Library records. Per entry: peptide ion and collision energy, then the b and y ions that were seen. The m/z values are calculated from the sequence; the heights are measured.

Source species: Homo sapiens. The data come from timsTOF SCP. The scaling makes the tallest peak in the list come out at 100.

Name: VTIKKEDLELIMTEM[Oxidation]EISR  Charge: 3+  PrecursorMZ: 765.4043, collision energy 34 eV
262.151 58 y2
464.279 82 b8²⁺
504.278 49 y4
506.726 83 y8²⁺
528.800 88 b9²⁺
563.268 79 y9²⁺
585.342 38 b10²⁺
641.884 61 b11²⁺
651.313 66 y5
684.331 100 y11²⁺
757.929 67 b13²⁺
780.356 80 y6
881.403 47 y7
1012.444 31 y8
1017.031 51 b17²⁺
1169.678 34 b10

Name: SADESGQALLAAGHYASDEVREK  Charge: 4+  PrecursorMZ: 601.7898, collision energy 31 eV
266.166 33 y4²⁺
274.103 49 b3
388.201 15 y6²⁺
403.146 51 b4
432.257 33 y3
490.178 22 b5
531.325 24 y4
547.199 22 b6
548.767 48 y9²⁺
617.297 81 y10²⁺
645.807 38 y11²⁺
660.367 29 y5
675.258 22 b7
681.326 41 y12²⁺
716.844 57 y13²⁺
746.295 38 b8
773.386 100 y14²⁺
775.394 9 y6
815.379 26 b17²⁺
829.928 28 y15²⁺
859.379 24 b9
862.427 15 y7
865.447 40 y16²⁺
933.464 42 y8
1001.503 37 y19²⁺
1096.527 7 y9
1233.586 15 y10
1290.607 37 y11
1545.766 23 y14

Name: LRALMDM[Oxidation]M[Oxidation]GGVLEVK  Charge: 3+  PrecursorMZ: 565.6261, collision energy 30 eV
293.181 9 b5²⁺
350.694 23 b6²⁺
375.224 27 y3
424.212 16 b7²⁺
488.308 13 y4
498.249 30 y9²⁺
555.762 100 y10²⁺
585.354 90 b5
587.376 15 y5
604.285 18 b11²⁺
621.282 21 y11²⁺
660.827 26 b12²⁺
700.381 52 b6
701.419 8 y7
713.343 2 y13²⁺
774.883 14 b14²⁺
848.455 10 y8
994.452 12 b8
995.490 24 y9
1110.517 12 y10

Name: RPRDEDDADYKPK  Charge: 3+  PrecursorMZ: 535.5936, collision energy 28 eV
244.166 26 y2
254.161 22 b2
263.148 19 b4²⁺
372.261 20 y3
385.183 36 b6²⁺
410.262 17 b3
442.696 91 b7²⁺
478.215 26 b8²⁺
525.289 26 b4
535.324 37 y4
535.729 97 b9²⁺
617.260 75 b10²⁺
650.351 17 y5
654.332 14 b5
681.308 100 b11²⁺
721.388 16 y6
724.836 19 y12²⁺
729.834 5 b12²⁺
769.359 12 b6
836.415 17 y7
951.442 12 y8
955.423 14 b8
1070.450 14 b9
1080.484 13 y9

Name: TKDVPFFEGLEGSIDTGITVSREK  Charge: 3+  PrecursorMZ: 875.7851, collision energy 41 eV
230.150 75 b2
345.177 61 b3
360.206 67 y6²⁺
444.245 73 b4
495.783 100 y9²⁺
519.289 63 y4
541.298 58 b5
609.838 44 y11²⁺
618.357 69 y5
632.316 7 b11²⁺
653.354 94 y12²⁺
660.827 99 b12²⁺
688.366 67 b6
719.405 48 y6
746.386 79 y14²⁺
832.489 68 y7
835.435 40 b7
868.923 77 b16²⁺
895.960 79 y17²⁺
897.433 47 b17²⁺
953.975 7 b18²⁺
964.477 65 b8
1004.499 60 b19²⁺
1021.499 74 b9
1091.555 79 y20²⁺
1105.585 49 y10
1141.089 70 y21²⁺
1198.603 90 y22²⁺

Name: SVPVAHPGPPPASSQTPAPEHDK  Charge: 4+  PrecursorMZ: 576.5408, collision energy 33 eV
348.669 66 y6²⁺
397.196 100 y7²⁺
399.199 54 y3
447.719 54 y8²⁺
454.266 37 b5
528.241 48 y4
554.301 42 b12²⁺
555.265 18 y10²⁺
625.294 82 y5
634.299 56 y12²⁺
696.331 29 y6
745.399 58 b8
793.384 39 y7
804.412 65 b17²⁺
894.432 29 y8
1108.558 52 y22²⁺

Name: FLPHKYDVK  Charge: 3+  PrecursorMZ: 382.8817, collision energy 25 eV
246.181 78 y2
261.160 68 b2
361.208 66 y3
395.216 68 y6²⁺
443.743 100 y7²⁺
500.285 44 y8²⁺
524.271 58 y4
652.366 70 y5
789.425 61 y6
886.478 58 y7

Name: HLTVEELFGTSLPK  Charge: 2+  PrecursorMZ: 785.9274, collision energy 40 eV
244.166 100 y2
251.150 93 b2
352.198 76 b3
357.250 94 y3
444.282 45 y4
451.266 41 b4
580.309 65 b5
602.351 82 y6
709.352 76 b6
749.419 46 y7
822.436 57 b7
862.503 34 y8
991.546 84 y9
1026.526 26 b9
1120.589 76 y10
1127.573 22 b10
1214.605 75 b11
1219.657 49 y11
1320.705 53 y12

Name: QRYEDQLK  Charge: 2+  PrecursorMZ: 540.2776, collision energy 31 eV
260.197 37 y2
285.167 20 b2
388.255 30 y3
448.230 28 b3
503.282 27 y4
577.273 52 b4
632.325 27 y5
692.300 100 b5
795.388 14 y6
820.358 31 b6
933.442 11 b7
951.489 14 y7

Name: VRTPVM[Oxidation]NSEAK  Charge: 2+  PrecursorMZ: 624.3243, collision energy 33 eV
256.177 79 b2
347.193 65 y3
357.224 100 b3
434.225 57 y4
454.277 46 b4
548.267 78 y5
553.346 66 b5
695.303 76 y6
700.381 72 b6
814.424 60 b7
891.424 48 y8
992.472 66 y9
1030.499 47 b9
1101.536 16 b10

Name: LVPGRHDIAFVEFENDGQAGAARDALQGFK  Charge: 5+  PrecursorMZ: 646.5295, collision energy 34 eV
388.214 72 b7²⁺
480.275 56 b9²⁺
553.809 58 b10²⁺
567.307 58 y11²⁺
602.825 61 y12²⁺
667.864 43 b12²⁺
695.365 78 y14²⁺
741.399 55 b13²⁺
752.879 79 y15²⁺
809.900 28 y16²⁺
874.422 100 y17²⁺
947.956 73 y18²⁺
959.542 6 b9

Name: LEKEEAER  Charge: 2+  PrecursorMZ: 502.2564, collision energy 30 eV
243.134 19 b2
304.162 36 y2
371.229 10 b3
629.314 12 b5
633.284 21 y5
761.379 100 y6
829.394 6 b7
890.421 34 y7

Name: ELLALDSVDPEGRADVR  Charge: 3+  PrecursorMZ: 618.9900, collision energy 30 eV
243.134 46 b2
274.187 82 y2
356.218 37 b3
427.255 14 b4
450.238 62 y8²⁺
507.752 27 y9²⁺
540.339 32 b5
557.286 52 y10²⁺
600.802 54 y11²⁺
658.315 100 y12²⁺
673.374 24 y6
714.857 49 y13²⁺
750.376 99 y14²⁺
806.918 19 y15²⁺

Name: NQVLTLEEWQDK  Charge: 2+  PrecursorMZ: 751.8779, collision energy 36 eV
243.109 14 b2
342.177 72 b3
390.198 53 y3
556.309 100 b5
576.278 31 y4
705.320 53 y5
798.436 49 b7
834.363 44 y6
947.447 66 y7
1048.495 36 y8
1260.647 53 y10